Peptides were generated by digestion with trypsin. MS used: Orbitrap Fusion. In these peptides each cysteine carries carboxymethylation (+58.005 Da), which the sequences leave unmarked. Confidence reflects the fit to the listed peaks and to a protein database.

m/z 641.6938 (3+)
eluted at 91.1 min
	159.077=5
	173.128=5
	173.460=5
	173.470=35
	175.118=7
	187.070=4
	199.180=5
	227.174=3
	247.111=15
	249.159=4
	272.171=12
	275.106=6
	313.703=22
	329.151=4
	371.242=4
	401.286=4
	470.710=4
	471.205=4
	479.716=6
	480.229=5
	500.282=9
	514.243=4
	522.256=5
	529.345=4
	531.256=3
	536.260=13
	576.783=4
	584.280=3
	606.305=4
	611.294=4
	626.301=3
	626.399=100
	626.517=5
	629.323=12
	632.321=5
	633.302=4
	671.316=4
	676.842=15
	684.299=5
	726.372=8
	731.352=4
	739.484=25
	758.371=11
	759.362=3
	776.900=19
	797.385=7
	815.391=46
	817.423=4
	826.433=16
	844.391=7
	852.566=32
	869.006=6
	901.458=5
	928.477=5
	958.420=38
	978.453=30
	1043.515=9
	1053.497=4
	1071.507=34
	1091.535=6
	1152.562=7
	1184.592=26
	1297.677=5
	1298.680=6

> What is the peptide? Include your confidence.
DATSRPTDNILIPQLIR
Conf.: confident

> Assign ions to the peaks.
626.399 = y5+; 958.420 = b9+; 1071.507 = b10+; 852.566 = y7+; 1184.592 = b11+; 739.484 = y6+; 313.703 = y5++; 536.260 = b10++; 1043.515 = a10+; 844.391 = b8+; 175.118 = y1+; 1298.680 = b12+ 13C; 869.006 = y15++; 479.716 = b9++; 1297.677 = b12+; 199.180 = internal IL-CO; 159.077 = a2+; 187.070 = b2+; 529.345 = y4+; 471.205 = b9-NH3++; 470.710 = b9-H2O++; 1053.497 = b10-H2O+; 401.286 = y3+; 227.174 = internal IL; 531.256 = b5+; 584.280 = b11-NH3++

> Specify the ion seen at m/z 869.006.
m/z 869.006 = y15++; the last 15 residues (TSRPTDNILIPQLIR), charge 2+.